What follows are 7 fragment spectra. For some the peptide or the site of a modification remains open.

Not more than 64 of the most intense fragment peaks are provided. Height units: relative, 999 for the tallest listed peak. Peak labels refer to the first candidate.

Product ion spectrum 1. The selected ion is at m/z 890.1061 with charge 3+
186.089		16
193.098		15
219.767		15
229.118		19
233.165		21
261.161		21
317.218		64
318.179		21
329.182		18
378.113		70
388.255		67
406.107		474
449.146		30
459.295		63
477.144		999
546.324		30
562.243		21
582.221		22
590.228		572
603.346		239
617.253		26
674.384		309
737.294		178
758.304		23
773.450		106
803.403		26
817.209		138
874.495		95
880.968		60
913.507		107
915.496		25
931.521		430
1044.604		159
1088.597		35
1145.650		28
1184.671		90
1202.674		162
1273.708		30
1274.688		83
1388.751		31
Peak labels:
477.144,b4
590.228,b5
406.107,b3
931.521,y11
674.384,y8
603.346,y7
737.294,b6
1202.674,y14
1044.604,y12
913.507,y11-H2O
773.450,y9
874.495,y10
1184.671,y14-H2O
378.113,a3
388.255,y4
317.218,y3
459.295,y5
449.146,a4
546.324,y6
1273.708,y15
1145.650,y13
318.179,internal-FLG
233.165,internal-LF-CO
261.161,internal-LF
329.182,y8-NH3 2+
186.089,internal-NA
Best match: C(+39.99)DFALFLGASSENAGTLGTVAGSAAGLK, probability 70%

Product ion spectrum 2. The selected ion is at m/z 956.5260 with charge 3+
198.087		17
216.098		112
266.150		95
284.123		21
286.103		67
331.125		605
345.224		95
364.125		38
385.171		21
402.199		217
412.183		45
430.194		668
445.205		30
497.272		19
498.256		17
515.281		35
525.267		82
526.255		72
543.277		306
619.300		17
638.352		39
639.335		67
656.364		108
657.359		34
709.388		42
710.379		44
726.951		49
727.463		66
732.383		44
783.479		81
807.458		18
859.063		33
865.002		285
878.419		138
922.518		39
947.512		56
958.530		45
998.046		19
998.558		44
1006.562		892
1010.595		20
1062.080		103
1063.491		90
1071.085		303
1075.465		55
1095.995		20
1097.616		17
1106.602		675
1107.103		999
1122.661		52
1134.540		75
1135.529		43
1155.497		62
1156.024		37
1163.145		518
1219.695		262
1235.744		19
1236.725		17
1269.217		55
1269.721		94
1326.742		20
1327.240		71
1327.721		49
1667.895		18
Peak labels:
1107.103,y20 2+ iso1
1006.562,y18 2+
1106.602,y20 2+
430.194,b4
331.125,b3
1163.145,y21 2+
543.277,b5
1071.085,y19 2+
865.002,y15 2+
1219.695,y22 2+
402.199,a4
216.098,b2
656.364,b6
1062.080,y19-H2O 2+
345.224,y3
1269.721,y23 2+ iso1
525.267,b5-H2O
783.479,y7
1269.217,y23 2+
1122.661,y10-NH3
726.951,y13 2+
412.183,b4-H2O
709.388,b7-H2O
922.518,y16 2+
638.352,b6-H2O
515.281,a5
284.123,internal-PAD
1326.742,y24 2+
1235.744,y11-NH3
998.046,y18-NH3 2+
198.087,b2-H2O
Best match: (+57.02)-TGDVLLAEPADFESLLLSRPVLEGLR, probability 30%

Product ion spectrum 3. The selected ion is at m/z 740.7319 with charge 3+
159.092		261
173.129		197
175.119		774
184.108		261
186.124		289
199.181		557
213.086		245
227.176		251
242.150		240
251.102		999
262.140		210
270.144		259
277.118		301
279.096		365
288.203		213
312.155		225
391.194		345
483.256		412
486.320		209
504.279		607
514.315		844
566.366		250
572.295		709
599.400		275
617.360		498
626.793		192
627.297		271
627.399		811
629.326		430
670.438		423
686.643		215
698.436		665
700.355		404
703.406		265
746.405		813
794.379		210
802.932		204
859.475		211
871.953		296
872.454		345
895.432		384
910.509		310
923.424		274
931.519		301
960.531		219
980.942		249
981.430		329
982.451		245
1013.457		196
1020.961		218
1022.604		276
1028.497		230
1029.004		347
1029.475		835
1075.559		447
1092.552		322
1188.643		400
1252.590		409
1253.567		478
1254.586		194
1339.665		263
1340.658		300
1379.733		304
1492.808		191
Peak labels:
504.279,y4-H2O
1379.733,y12
1022.604,y9
1492.808,y13
Best match: (+57.02)-VNDTIQIDLETGKITDFIK, probability 30% or VND(+57.02)TIQIDLETGKITDFIK, probability 5%
Too few site-determining ions to place the modification firmly.

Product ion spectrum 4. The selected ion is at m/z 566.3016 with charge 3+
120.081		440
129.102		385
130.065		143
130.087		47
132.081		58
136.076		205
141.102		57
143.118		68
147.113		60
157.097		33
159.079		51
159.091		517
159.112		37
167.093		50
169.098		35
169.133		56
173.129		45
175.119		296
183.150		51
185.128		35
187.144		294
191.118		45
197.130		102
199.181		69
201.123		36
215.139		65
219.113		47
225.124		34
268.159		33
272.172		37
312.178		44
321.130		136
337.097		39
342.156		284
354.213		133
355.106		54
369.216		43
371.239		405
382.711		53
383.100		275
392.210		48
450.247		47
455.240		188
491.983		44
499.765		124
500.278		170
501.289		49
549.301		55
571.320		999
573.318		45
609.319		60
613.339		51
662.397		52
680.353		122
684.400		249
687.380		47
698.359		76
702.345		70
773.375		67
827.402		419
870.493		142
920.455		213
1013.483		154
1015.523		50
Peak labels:
571.320,y5
159.091,imm W
120.081,imm F
827.402,b7
371.239,y3
175.119,y1
342.156,b2
684.400,y6
455.240,b3
500.278,y4
1013.483,b8
870.493,y7
354.213,y3-NH3
680.353,b6-H2O
197.130,internal-PV
698.359,b6
609.319,b5-H2O
169.133,internal-PV-CO
185.128,internal-LA
Best match: (+57.02)-FHLATAEWIAEPVR, probability 50% or FH(+57.02)LATAEWIAEPVR, probability 25%
Too few site-determining ions to place the modification firmly.

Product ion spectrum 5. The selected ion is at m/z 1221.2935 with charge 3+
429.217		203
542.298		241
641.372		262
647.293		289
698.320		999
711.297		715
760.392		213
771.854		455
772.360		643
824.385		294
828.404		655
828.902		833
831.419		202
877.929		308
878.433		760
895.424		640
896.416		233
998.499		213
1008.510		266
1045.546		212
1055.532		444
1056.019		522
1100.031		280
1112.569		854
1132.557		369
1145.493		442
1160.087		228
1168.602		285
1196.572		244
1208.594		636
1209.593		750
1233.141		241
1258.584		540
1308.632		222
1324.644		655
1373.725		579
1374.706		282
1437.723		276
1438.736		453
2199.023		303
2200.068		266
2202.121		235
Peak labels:
698.320,b12 2+
828.902,b14 2+ iso1
878.433,b15 2+ iso1
711.297,y6
828.404,b14 2+
1324.644,y12
772.360,b13 2+ iso1
895.424,y8
1373.725,y13-CH4SO
1258.584,b11
771.854,b13 2+
1438.736,y13 iso1
1055.532,b18 2+
1145.493,b10
877.929,b15 2+
824.385,y7
1168.602,b20 2+
1374.706,b24-NH3 2+
1437.723,y13
1008.510,y9
1196.572,y11
1160.087,b20-NH3 2+
998.499,b17 2+
1045.546,y10-CH4SO
831.419,y8-CH4SO
Best match: KEDELNSVDDIHFLVLQNLIQSTLALSDSQM(+15.99)K at M+2, probability 65% or KEDELNSVDDIHFLVLQN(+0.98)LIQSTLALSDSQM(+15.99)K at M+1, probability 25%
A deamidated peptide is hard to tell from a heavier isotope of the unmodified one.

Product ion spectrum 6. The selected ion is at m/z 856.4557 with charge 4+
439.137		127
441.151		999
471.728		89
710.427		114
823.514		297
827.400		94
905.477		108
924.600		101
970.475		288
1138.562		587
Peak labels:
1138.562,y11
823.514,b8
970.475,y9
710.427,b7
Best match: RAAQVALLYLQELAEELSTALPAPVSC(+57.02)PEGPK at M+1, probability 45% or RAAQVALLYLQ(+0.98)ELAEELSTALPAPVSC(+57.02)PEGPK, probability 10%
A deamidated peptide is hard to tell from a heavier isotope of the unmodified one.

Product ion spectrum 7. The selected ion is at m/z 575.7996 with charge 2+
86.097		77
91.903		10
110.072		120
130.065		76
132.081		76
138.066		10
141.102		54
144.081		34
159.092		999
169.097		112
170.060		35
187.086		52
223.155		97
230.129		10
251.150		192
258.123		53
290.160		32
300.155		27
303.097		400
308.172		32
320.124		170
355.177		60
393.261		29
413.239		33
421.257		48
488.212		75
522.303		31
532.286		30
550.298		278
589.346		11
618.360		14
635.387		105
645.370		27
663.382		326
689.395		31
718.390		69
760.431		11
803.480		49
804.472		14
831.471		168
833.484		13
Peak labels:
159.092,imm W
663.382,b6
550.298,b5
251.150,b2
320.124,y2
831.471,b8
110.072,imm H
169.097,internal-PA
635.387,a6
223.155,a2
86.097,imm L/I
488.212,y4
355.177,internal-PAW
141.102,internal-PA-CO
258.123,internal-AW
803.480,a8
421.257,b4
413.239,internal-LGLE
290.160,b3-H2O
308.172,b3
522.303,a5
532.286,b5-H2O
393.261,a4
300.155,internal-GLE
645.370,b6-H2O
760.431,b7
230.129,internal-AW-CO
Best match: HLGLEIPAWD, probability 99%
Intensity explained: 79% | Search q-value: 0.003

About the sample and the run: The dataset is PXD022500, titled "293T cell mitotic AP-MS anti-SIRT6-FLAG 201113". Organism(s): Homo sapiens. Sample conditions: strain: HEK293T; material: cells; treatment: paclitaxel (mitotic arrest); time: mitosis; medium: DMEM with 10% fetal bovine serum; extract: anti-FLAG immunoprecipitation, in-gel digest. Protease: trypsin. Fragmentation was carried out by HCD, with Q Exactive HF as the instrument.